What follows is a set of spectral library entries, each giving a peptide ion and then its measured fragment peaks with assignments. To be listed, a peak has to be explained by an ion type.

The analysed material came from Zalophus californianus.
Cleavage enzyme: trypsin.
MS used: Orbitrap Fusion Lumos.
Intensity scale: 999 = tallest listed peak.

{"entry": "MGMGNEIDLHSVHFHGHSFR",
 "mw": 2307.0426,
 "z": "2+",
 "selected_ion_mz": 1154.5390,
 "peak_list": [[104.053, 298, "imm(M)"], [110.071, 704, "imm(H)"], [120.081, 764, "imm(F)"], [172.072, 263, "GN internal"], [175.119, 576, "y1"], [546.277, 172, "y4"], [603.303, 795, "y5"], [730.874, 318, "y12(2+)"], [740.362, 804, "y6"], [887.431, 671, "y7"], [1007.458, 155, "y8-17"], [1024.491, 999, "y8"], [1123.557, 427, "y9"], [1210.591, 912, "y10"], [1347.653, 612, "y11"], [1443.707, 151, "y12-17"], [1460.738, 335, "y12"], [1575.777, 224, "y13"], [1576.767, 284, "y13 iso1"]]}
Assignment confidence: good, 90%

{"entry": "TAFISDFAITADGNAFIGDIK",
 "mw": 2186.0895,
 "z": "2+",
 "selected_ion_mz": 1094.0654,
 "peak_list": [[120.081, 999, "imm(F)"], [129.102, 195, "y1-18"], [147.113, 134, "y1"], [173.092, 339, "b2"], [260.198, 199, "y2"], [320.162, 482, "b3"], [350.136, 131, "SDF internal"], [421.173, 161, "SDFA internal"], [432.247, 303, "y4"], [545.331, 222, "y5"], [692.396, 230, "y6"], [934.500, 307, "y9"], [1049.533, 177, "y10"], [1120.573, 159, "y11"], [1221.616, 280, "y12"], [1334.695, 172, "y13"], [1407.626, 812, "b14-17"]]}
Assignment confidence: good, 90%

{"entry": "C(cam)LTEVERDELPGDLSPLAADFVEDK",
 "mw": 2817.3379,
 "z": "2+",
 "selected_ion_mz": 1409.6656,
 "peak_list": [[120.080, 110, "imm(F)"], [129.102, 167, "y1-18"], [130.086, 101, "y1-17"], [147.112, 203, "y1"], [183.149, 134, "LP-28 internal"], [201.123, 95, "LS internal"], [211.144, 163, "LP internal"], [246.127, 160, "a2"], [258.109, 80, "AAD internal"], [262.140, 410, "y2"], [263.103, 77, "DF internal"], [270.109, 142, "PGD internal"], [274.121, 118, "b2"], [282.181, 140, "PLA internal"], [334.140, 91, "ADF internal"], [353.219, 80, "PLAA internal"], [373.173, 383, "y3-18"], [375.172, 88, "b3"], [391.183, 292, "y3"], [468.245, 298, "PLAAD internal"], [470.226, 119, "PGDLS internal"], [490.252, 279, "y4"], [615.315, 85, "PLAADF internal"], [637.321, 455, "y5"], [752.350, 257, "y6"], [823.386, 312, "y7"], [848.894, 74, "b15-18(2+)"], [888.426, 92, "b7"], [894.420, 250, "y8"], [906.437, 90, "b16(2+)"], [1003.460, 244, "b8"], [1104.548, 493, "y10"], [1115.475, 68, "b9-17"], [1132.500, 670, "b9"], [1191.595, 142, "y11"], [1217.584, 284, "a10"], [1228.562, 102, "b10-17"], [1245.582, 999, "b10"], [1304.680, 173, "y12"], [1401.178, 85, "prec-17(2+)"], [1514.684, 667, "b13"], [1573.779, 168, "y15"], [1627.776, 141, "b14"], [1696.788, 105, "b15-18"], [1697.786, 122, "b15-17"], [1714.797, 321, "b15"]]}
Assignment confidence: good, 90%

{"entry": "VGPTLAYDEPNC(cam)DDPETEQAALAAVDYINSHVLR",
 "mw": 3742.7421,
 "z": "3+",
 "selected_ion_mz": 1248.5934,
 "peak_list": [[101.071, 168, "imm(Q)"], [110.071, 100, "imm(H)"], [129.102, 134, "a2"], [136.076, 252, "imm(Y)"], [143.118, 89, "AV-28 internal"], [171.113, 128, "AV internal"], [175.119, 157, "y1"], [181.097, 122, "PT-18 internal"], [199.108, 103, "PT internal"], [212.104, 106, "PN internal"], [226.156, 71, "a3"], [227.103, 140, "EP internal"], [238.119, 207, "GPT-18 internal"], [256.130, 88, "GPT internal"], [310.140, 142, "PET-18 internal"], [328.152, 112, "PET internal"], [337.188, 106, "b4-18"], [359.157, 76, "TEQ internal"], [450.273, 118, "b5-18"], [468.288, 72, "b5"], [487.165, 125, "PNC(cam)D internal"], [521.311, 83, "b6-18"], [539.315, 121, "b6"], [585.251, 85, "PETEQ internal"], [602.190, 470, "PNC(cam)DD internal"], [611.361, 148, "y5"], [656.295, 114, "PETEQA internal"], [702.378, 118, "b7"], [725.406, 251, "y6"], [817.412, 174, "b8"], [838.494, 234, "y7"], [928.451, 203, "b9-18"], [946.455, 272, "b9"], [1001.557, 679, "y8"], [1099.550, 96, "y9-17"], [1116.584, 707, "y9"], [1215.652, 563, "y10"], [1286.691, 993, "y11"], [1357.729, 999, "y12"], [1470.813, 501, "y13"], [1541.849, 498, "y14"], [1547.641, 259, "b14"], [1740.949, 100, "y16"]]}
Assignment confidence: firm, 99%